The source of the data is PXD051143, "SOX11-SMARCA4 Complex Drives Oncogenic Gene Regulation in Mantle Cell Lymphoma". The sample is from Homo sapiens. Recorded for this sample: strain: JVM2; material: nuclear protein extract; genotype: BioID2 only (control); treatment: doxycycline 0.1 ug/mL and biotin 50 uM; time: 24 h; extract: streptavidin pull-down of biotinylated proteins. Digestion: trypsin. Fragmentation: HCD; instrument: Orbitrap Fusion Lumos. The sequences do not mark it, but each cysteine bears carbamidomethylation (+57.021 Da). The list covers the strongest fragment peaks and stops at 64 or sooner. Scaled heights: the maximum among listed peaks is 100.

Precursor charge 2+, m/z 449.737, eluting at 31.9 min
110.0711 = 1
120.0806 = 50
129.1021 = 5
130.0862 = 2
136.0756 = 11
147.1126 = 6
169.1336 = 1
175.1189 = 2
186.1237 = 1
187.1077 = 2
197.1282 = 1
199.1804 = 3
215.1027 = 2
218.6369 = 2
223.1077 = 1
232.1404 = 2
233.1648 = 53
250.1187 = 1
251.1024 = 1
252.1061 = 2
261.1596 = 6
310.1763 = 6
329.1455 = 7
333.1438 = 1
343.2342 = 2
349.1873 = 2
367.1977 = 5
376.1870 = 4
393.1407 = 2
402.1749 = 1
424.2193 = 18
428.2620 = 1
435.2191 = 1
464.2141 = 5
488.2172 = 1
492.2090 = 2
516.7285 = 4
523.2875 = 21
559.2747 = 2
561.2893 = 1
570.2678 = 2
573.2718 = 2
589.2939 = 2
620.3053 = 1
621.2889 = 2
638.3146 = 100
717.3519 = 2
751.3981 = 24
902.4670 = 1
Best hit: FIDVGGYK (prob. 0.99)
Mods: none; Calculated mass: 897.4596 Da; Backbone bonds with an ion: 7 of 7; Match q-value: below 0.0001; Protein's organism: Homo sapiens; Precursor neutral mass: 897.459 Da
Assignments:
110.0711 = 1 "?"
120.0806 = 50 "imm(F)"
129.1021 = 5 "y(1)-H2O"
130.0862 = 2 "y(1)-NH3"
136.0756 = 11 "imm(Y)"
147.1126 = 6 "y(1)"
169.1336 = 1 "?"
175.1189 = 2 "?"
186.1237 = 1 "?"
187.1077 = 2 "int. DV-CO"
197.1282 = 1 "?"
199.1804 = 3 "?"
215.1027 = 2 "int. DV"
218.6369 = 2 "?"
223.1077 = 1 "?"
232.1404 = 2 "?"
233.1648 = 53 "a(2)"
250.1187 = 1 "?"
251.1024 = 1 "?"
252.1061 = 2 "?"
261.1596 = 6 "b(2)"
310.1763 = 6 "y(2)"
329.1455 = 7 "int. DVGG"
333.1438 = 1 "?"
343.2342 = 2 "?"
349.1873 = 2 "y(3)-H2O"
367.1977 = 5 "y(3)"
376.1870 = 4 "b(3)"
393.1407 = 2 "?"
402.1749 = 1 "?"
424.2193 = 18 "y(4)"
428.2620 = 1 "?"
435.2191 = 1 "?"
464.2141 = 5 "?"
488.2172 = 1 "?"
492.2090 = 2 "?"
516.7285 = 4 "?"
523.2875 = 21 "y(5)"
559.2747 = 2 "?"
561.2893 = 1 "?"
570.2678 = 2 "?"
573.2718 = 2 "?"
589.2939 = 2 "b(6)"
620.3053 = 1 "y(6)-H2O"
621.2889 = 2 "y(6)-NH3"
638.3146 = 100 "y(6)"
717.3519 = 2 "?"
751.3981 = 24 "y(7)"
902.4670 = 1 "?"